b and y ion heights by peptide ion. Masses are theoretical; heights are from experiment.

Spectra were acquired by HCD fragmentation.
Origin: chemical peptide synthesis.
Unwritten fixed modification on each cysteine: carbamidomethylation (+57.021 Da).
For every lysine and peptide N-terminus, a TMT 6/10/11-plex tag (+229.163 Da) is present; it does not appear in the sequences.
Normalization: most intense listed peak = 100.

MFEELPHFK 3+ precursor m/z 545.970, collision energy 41
330.705 (33%) "y3^2"
361.211 (24%) "b1"
376.276 (48%) "y1"
379.232 (7%) "y4^2"
508.279 (24%) "b2"
523.344 (100%) "y2"
637.322 (56%) "b3"
660.403 (25%) "y3"
757.456 (17%) "y4"
766.364 (84%) "b4"
879.448 (20%) "b5"

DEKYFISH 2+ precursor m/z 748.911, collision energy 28
156.077 (47%) "y1"
243.109 (35%) "y2"
345.197 (12%) "b1"
356.193 (8%) "y3"
474.240 (8%) "b2"
497.784 (8%) "b4^2"
503.261 (4%) "y4"
571.318 (44%) "b5^2"
576.816 (2%) "y7^2"
627.860 (91%) "b6^2"
666.325 (4%) "y5"
671.376 (100%) "b7^2"
831.498 (7%) "b3"
994.561 (14%) "b4"
1023.582 (8%) "y6"
1141.629 (27%) "b5"
1152.625 (10%) "y7"
1254.714 (39%) "b6"
1341.745 (47%) "b7"

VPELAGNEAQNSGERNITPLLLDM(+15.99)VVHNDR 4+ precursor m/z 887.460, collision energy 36
175.119 (38%) "y1"
271.128 (14%) "y4^2"
290.146 (5%) "y2"
320.662 (9%) "y5^2"
329.239 (92%) "b1"
404.189 (27%) "y3"
426.291 (2%) "b2"
443.714 (12%) "y7^2"
501.227 (10%) "y8^2"
541.248 (64%) "y4"
555.334 (32%) "b3"
557.769 (8%) "y9^2"
614.311 (5%) "y10^2"
640.316 (64%) "y5"
668.418 (39%) "b4"
719.380 (8%) "y12^2"
739.455 (25%) "b5"
769.903 (2%) "y13^2"
770.394 (2%) "y20^3"
796.477 (27%) "b6"
883.467 (9%) "y15^2"
886.420 (17%) "y7"
891.453 (10%) "b15^2"
910.520 (17%) "b7"
948.474 (35%) "b16^2"
1001.447 (40%) "y8"
1005.016 (35%) "b17^2"
1039.562 (20%) "b8"
1048.550 (2%) "b27^3"
1054.549 (4%) "y18^2"
1055.540 (100%) "b18^2"
1110.599 (14%) "b9"
1114.531 (30%) "y9"
1155.087 (6%) "y20^2"
1160.608 (67%) "b20^2"
1217.150 (40%) "b21^2"
1219.116 (4%) "y21^2"
1227.615 (12%) "y10"
1238.658 (5%) "b10"
1254.635 (5%) "y22^2"
1273.692 (9%) "b22^2"
1331.206 (16%) "b23^2"
1340.699 (3%) "y11"
1404.724 (6%) "b24^2"
1437.752 (11%) "y12"
1439.733 (3%) "b12"
1440.207 (3%) "y26^2"

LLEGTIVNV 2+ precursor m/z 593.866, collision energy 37
118.086 (6%) "y1"
232.129 (23%) "y2"
343.254 (23%) "b1"
456.338 (15%) "b2"
585.381 (17%) "b3"
642.402 (23%) "b4"
743.450 (100%) "b5"
856.534 (48%) "b6"
955.603 (14%) "b7"

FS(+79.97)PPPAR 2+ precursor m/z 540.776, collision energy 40
175.119 (48%) "y1"
343.209 (9%) "y3"
377.239 (21%) "b1"
440.262 (15%) "y4"
537.314 (100%) "y5"
544.237 (5%) "b2"

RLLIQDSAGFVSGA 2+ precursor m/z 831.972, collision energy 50
147.076 (83%) "y2"
234.108 (27%) "y3"
386.271 (97%) "b1"
499.355 (37%) "b2"
528.324 (90%) "b7^2"
563.843 (33%) "b8^2"
612.439 (43%) "b3"
725.523 (33%) "b4"
853.582 (23%) "b5"
968.609 (100%) "b6"
1055.641 (20%) "b7"
1183.700 (20%) "b9"

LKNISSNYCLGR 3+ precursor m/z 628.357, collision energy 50
175.119 (100%) "y1"
232.140 (15%) "y2"
343.254 (38%) "b1"
345.224 (12%) "y3"
350.760 (19%) "b2^2"
407.781 (54%) "b3^2"
464.323 (18%) "b4^2"
505.255 (14%) "y4"
507.839 (30%) "b5^2"
551.355 (18%) "b6^2"
608.377 (27%) "b7^2"
700.512 (3%) "b2"
782.361 (7%) "y6"
814.555 (10%) "b3"
869.393 (10%) "y7"
956.425 (17%) "y8"
1069.510 (7%) "y9"
1183.552 (6%) "y10"
1215.746 (4%) "b7"

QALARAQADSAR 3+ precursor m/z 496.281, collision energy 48
175.119 (100%) "y1"
246.156 (14%) "y2"
333.188 (95%) "y3"
358.229 (64%) "b1"
385.248 (8%) "b5^2"
420.766 (3%) "b6^2"
429.266 (84%) "b2"
437.728 (2%) "y8^2"
448.215 (11%) "y4"
484.796 (11%) "b7^2"
519.252 (17%) "y5"
520.314 (4%) "b8^2"
529.789 (2%) "y10^2"
542.350 (48%) "b3"
565.307 (3%) "y11^2"
577.828 (38%) "b9^2"
613.387 (14%) "b4"
621.344 (6%) "b10^2"
647.311 (10%) "y6"
718.348 (21%) "y7"

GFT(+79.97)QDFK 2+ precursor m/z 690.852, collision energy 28
287.192 (12%) "b1"
376.276 (20%) "y1"
434.260 (18%) "b2"
523.344 (100%) "y2"
615.274 (10%) "b3"
638.371 (19%) "y3"
743.333 (3%) "b4"
766.430 (56%) "y4"
858.360 (29%) "b5"
1005.428 (4%) "b6"

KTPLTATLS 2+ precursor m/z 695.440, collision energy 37
219.134 (8%) "y2"
449.810 (49%) "b4^2"
500.334 (100%) "b5^2"
535.852 (91%) "b6^2"
586.376 (68%) "b7^2"
587.428 (13%) "b1"
642.918 (6%) "b8^2"
688.476 (9%) "b2"
898.613 (5%) "b4"
999.660 (5%) "b5"
1070.697 (4%) "b6"
1171.745 (3%) "b7"

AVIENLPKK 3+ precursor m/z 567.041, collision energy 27
301.207 (26%) "b1"
376.276 (13%) "y1"
400.276 (22%) "b2"
415.797 (100%) "y3^2"
472.339 (42%) "y4^2"
513.360 (20%) "b3"
529.360 (50%) "y5^2"
593.882 (23%) "y6^2"
642.402 (32%) "b4"
650.424 (42%) "y7^2"
662.424 (17%) "b8^2"
699.958 (40%) "y8^2"
756.445 (33%) "b5"
830.586 (27%) "y3"
869.529 (26%) "b6"